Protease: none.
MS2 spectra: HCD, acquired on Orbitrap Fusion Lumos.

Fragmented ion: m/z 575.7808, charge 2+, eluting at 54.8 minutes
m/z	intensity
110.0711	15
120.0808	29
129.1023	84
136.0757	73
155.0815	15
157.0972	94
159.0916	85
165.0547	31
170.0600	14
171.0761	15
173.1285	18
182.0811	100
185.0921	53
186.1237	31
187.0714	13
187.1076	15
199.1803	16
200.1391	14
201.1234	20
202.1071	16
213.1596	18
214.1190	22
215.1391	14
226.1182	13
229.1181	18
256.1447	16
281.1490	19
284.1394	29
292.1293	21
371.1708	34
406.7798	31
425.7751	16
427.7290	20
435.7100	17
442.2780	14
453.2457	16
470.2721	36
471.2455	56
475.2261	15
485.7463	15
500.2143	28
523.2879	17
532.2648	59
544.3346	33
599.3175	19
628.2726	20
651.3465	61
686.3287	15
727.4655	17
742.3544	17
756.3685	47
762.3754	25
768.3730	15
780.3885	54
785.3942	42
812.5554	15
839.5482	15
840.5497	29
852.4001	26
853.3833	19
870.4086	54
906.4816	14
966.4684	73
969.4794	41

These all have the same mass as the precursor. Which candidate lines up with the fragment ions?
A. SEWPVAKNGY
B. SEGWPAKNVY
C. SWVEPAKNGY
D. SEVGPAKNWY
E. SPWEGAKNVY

Option E. b and y ions matched: 5 for A, 9 for B, 3 for C, 3 for D and 15 for E.

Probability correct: 99%
Explained peaks:
| m/z | ion |
|---|---|
| 182.08 | y1 |
| 157.10 | a2 |
| 159.09 | W immonium |
| 136.08 | Y immonium |
| 966.47 | y8 |
| 651.35 | y6 |
| 532.26 | y9(2+) |
| 780.39 | y7 |
| 870.41 | b8 |
| 185.09 | b2 |
| 756.37 | b7 |
| 969.48 | b9 |
| 371.17 | b3 |
| 186.12 | internal-NV-CO |
| 284.14 | internal-PW |
| 500.21 | b4 |
| 852.40 | b8-H2O |
| 762.38 | y7-H2O |
| 214.12 | internal-NV |
| 628.27 | b6 |
| 281.15 | y2 |
| 853.38 | b8-NH3 |
| 435.71 | b8(2+) |
| 523.29 | y4 |
| 256.14 | internal-PW-CO |
| 475.23 | y8-NH3(2+) |
| 200.14 | internal-AK |
| 187.07 | internal-EG |